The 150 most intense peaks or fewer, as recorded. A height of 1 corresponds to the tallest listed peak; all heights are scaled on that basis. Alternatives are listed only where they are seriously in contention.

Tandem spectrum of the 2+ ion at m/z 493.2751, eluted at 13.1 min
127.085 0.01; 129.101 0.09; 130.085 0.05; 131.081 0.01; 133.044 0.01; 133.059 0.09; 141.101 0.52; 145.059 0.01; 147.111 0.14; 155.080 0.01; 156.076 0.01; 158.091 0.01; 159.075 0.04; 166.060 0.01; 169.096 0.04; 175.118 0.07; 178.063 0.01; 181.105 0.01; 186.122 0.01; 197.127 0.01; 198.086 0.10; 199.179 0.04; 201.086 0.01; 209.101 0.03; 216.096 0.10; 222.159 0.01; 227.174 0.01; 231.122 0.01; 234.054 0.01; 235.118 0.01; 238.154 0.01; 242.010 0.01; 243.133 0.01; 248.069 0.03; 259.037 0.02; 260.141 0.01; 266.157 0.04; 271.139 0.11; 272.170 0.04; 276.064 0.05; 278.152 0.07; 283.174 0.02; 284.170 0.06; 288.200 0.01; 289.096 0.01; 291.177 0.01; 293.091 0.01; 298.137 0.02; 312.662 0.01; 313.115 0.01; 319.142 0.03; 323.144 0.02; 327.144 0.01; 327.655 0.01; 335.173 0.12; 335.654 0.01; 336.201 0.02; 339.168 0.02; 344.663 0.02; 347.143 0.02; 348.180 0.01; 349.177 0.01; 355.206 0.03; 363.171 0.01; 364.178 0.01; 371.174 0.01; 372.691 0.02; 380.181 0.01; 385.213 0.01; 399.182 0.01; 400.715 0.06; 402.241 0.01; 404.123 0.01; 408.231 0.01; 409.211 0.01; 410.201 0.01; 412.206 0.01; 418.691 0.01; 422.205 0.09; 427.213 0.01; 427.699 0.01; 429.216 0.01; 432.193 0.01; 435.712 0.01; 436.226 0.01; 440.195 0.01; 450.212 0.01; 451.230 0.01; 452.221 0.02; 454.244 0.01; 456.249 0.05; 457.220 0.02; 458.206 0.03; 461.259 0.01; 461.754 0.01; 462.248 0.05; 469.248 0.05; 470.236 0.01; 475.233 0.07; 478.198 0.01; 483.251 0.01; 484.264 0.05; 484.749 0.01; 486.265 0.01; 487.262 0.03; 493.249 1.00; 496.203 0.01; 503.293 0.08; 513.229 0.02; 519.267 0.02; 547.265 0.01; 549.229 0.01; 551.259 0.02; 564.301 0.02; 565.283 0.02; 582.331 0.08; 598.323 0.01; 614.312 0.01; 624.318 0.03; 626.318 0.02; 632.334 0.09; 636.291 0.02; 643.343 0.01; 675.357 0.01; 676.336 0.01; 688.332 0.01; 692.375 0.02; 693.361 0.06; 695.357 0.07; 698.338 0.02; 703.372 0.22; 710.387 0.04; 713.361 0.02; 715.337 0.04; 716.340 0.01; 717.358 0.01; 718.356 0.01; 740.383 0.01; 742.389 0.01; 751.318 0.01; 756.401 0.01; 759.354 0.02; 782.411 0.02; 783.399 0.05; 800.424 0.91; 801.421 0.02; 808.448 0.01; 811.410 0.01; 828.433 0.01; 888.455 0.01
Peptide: K(+57.02)PAETNLR
ID confidence: highly likely
Modifications: carbamidomethylation on K1 | Elemental formula: C41H72N14O14 | Measured neutral mass: 984.536 Da
Annotation: y1-NH3 (158.09), y1 (175.12), b2 (283.17), y2 (288.20), int(PAE) (298.14), b3-H2O (336.20), y7^2 (400.72), y3 (402.24), b4 (483.25), prec-H2O^2 (484.26), y4-NH3 (486.27), y4 (503.29), int(PAETN) (513.23), y5 (632.33), b6 (698.34), y6 (703.37), y7-H2O (782.41), y7-NH3 (783.40), y7 (800.42), y7 isotope (801.42)

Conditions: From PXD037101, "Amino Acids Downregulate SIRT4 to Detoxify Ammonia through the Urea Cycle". The sample was prepared from Mus musculus. Sample details: material: liver; extract: carbamyl-lysine peptide immunoenrichment. The proteins had been digested by trypsin. Peptides were fragmented with HCD and the spectra were recorded on Orbitrap Fusion Lumos.